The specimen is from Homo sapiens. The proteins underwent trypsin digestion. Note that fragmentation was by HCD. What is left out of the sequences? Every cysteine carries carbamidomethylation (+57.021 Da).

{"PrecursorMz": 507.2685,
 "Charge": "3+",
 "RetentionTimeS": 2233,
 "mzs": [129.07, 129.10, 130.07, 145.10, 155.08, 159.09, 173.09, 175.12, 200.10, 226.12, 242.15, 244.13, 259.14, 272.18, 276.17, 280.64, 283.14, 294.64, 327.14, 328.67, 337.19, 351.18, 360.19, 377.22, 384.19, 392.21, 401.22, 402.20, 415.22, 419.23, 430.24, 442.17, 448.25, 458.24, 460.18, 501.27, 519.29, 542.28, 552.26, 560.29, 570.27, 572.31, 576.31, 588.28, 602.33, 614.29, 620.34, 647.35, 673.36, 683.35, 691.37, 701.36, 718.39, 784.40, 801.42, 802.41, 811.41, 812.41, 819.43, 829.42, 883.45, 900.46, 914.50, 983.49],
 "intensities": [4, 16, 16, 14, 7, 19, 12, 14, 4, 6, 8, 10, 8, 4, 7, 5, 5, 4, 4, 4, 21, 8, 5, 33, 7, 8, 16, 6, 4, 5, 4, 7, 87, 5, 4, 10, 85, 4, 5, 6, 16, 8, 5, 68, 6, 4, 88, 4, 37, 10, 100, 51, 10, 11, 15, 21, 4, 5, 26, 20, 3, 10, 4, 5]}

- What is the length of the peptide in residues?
  Length: 14 residues.

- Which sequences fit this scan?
  KN(deam)GTWLQATAATTR (confidence 99%)

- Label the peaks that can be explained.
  [(691.37, "y7"), (620.34, "y6"), (448.25, "y4"), (519.29, "y5"), (588.28, "b5"), (701.36, "b6"), (673.36, "y7-H2O"), (377.22, "y3"), (819.43, "y8"), (337.19, "y7-H2O^2"), (802.41, "y8-NH3"), (829.42, "b7"), (159.09, "imm(W)"), (401.22, "y8-H2O^2"), (570.27, "b5-H2O"), (801.42, "y8-H2O"), (145.10, "AT-CO internal"), (175.12, "y1"), (173.09, "AT internal"), (244.13, "b2"), (683.35, "b6-H2O"), (900.46, "b8"), (259.14, "y2-NH3"), (242.15, "LQ internal"), (351.18, "b6^2"), (384.19, "b4-H2O"), (155.08, "AT-H2O internal"), (276.17, "y2"), (560.29, "a5"), (602.33, "y6-H2O"), (226.12, "b2-H2O"), (402.20, "b4"), (283.14, "b3-H2O"), (360.19, "y3-NH3"), (983.49, "b9-H2O"), (458.24, "GTWL internal"), (294.64, "b5^2"), (430.24, "y4-H2O"), (415.22, "b7^2"), (460.18, "N(deam)GTW internal"), (200.10, "QA internal"), (811.41, "b7-H2O")]

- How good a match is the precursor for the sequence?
  The m/z should be 507.2670 in theory, so the error is +3.0 ppm.

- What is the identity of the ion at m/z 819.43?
  The peak at m/z 819.43 is assigned to y8, which represents the last 8 residues (QATAATTR), charge 1+.

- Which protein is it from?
  Diphthine methyltransferase (DPH7, Q9BTV6), residues 405 to 418.